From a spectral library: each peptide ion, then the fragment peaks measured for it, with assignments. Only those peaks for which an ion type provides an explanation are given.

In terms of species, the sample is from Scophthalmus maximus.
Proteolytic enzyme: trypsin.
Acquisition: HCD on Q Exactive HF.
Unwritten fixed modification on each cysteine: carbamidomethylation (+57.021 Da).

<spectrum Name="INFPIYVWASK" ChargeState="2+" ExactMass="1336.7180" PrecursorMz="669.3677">
<mz>228.134 963.530 753.392 120.081 1110.600 482.269 491.261 866.476 211.107 183.149 147.113 590.331 200.139 473.274 129.102 375.203 211.145 555.803 374.205 730.396 136.075 1224.632 130.086 659.358 159.092 245.128 234.146 305.183 217.134 357.190 262.119</mz>
<abundance>100 91 27 26 24 23 20 18 14 14 13 13 11 11 11 11 11 10 10 10 8 8 5 5 5 4 4 3 3 3 3</abundance>
<label>"b2" "y8" "y6" "Imm-F" "y9" "y8++" "y4" "y7" "b2-NH3" "int(PI-CO)" "y1" "y5" "a2" "int(PIYV)" "y1-H2O" "b3" "int(PI)" "y9++" "int(PIY)" "b6-H2O" "Imm-Y" "y10" "y1-NH3" "int(PIYVW)" "Imm-W" "int(FP)" "y2" "y3" "int(FP-CO)" "b3-H2O" "int(NF)"</label>
</spectrum>
Match probability: 0.99